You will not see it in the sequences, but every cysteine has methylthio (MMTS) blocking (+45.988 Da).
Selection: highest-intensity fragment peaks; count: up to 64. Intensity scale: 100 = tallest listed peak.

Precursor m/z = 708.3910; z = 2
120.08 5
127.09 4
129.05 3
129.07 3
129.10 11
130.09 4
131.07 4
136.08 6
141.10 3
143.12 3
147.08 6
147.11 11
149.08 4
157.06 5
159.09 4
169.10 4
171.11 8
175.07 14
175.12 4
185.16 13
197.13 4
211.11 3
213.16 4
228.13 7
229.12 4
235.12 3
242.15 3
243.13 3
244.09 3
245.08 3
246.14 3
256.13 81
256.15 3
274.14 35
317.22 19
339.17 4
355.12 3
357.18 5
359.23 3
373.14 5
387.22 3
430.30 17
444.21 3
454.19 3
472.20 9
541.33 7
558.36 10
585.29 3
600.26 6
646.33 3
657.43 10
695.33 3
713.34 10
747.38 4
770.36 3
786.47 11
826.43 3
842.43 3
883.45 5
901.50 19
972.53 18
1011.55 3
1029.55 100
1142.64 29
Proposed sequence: SSVIGADEVQIGLK
Confidence: near certain, 99%
Close rivals: -
Modified residues: none; Calculated monoisotopic mass: 1414.7668 Da; Precursor error: +0.5 ppm; Backbone bonds with an ion: 11 of 13; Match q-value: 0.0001
Fragment ions: 129.07 is internal GA, 129.10 is y1-H2O, 130.09 is y1-NH3, 143.12 is internal IG-CO, 147.08 is a2, 147.11 is y1, 157.06 is b2-H2O, 171.11 is internal IG, 175.07 is b2, 185.16 is internal VI-CO, 211.11 is internal EV-H2O, 213.16 is internal VI, 228.13 is internal VQ, 229.12 is internal EV, 242.15 is internal QI, 244.09 is internal GAD, 245.08 is internal DE, 246.14 is a3, 256.13 is b3-H2O, 274.14 is b3, 317.22 is y3, 339.17 is internal EVQ-H2O, 357.18 is internal EVQ, 359.23 is a4, 373.14 is internal GADE, 387.22 is b4, 430.30 is y4, 472.20 is internal DEVQ, 541.33 is y5-NH3, 558.36 is y5, 657.43 is y6, 786.47 is y7, 901.50 is y8, 972.53 is y9, 1011.55 is y10-H2O, 1029.55 is y10, 1142.64 is y11

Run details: The analysed material came from Marchantia polymorpha. Proteins were cut into peptides with trypsin. The instrument in this experiment was Orbitrap Exploris 480; ions were fragmented by HCD.